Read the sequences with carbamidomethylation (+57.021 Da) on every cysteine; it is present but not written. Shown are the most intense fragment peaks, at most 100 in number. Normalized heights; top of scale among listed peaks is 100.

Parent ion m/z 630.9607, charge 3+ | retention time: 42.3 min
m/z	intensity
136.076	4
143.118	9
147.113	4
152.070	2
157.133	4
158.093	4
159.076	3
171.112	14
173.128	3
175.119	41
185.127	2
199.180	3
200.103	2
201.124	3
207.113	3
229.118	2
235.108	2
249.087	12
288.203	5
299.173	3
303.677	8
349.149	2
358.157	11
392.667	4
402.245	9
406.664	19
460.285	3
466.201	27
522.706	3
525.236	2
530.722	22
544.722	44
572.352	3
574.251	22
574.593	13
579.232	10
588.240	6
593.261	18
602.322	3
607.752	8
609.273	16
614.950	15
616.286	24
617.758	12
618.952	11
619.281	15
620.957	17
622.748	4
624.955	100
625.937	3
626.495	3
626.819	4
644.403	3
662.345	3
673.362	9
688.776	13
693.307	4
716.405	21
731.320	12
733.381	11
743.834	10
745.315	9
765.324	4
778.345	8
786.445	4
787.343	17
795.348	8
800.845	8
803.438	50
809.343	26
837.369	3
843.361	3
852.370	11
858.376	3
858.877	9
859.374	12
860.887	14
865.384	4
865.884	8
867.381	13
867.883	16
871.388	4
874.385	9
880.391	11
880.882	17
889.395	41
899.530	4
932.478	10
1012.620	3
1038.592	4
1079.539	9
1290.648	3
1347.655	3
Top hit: no peptide assigned

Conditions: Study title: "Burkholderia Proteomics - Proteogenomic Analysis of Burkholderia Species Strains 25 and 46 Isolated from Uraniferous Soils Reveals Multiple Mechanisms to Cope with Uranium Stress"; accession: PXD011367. This one is from Burkholderia sp. H5.7(2011). Cell pellets lysed in SDS buffer with freeze-thaw and bead beating; SDS-PAGE lanes cut into four sections, in-gel trypsin digestion; nanoLC C18 60 min gradient, Q Exactive HF data-dependent MS/MS; three technical replicates. Sample conditions: strain: SRS-46; genome: SAMN08567954; material: cells; treatment: untreated (no uranium); dose: 0 µM uranium; time: 1 day; medium: 4 M medium with 0.04% yeast extract. Protease used: trypsin.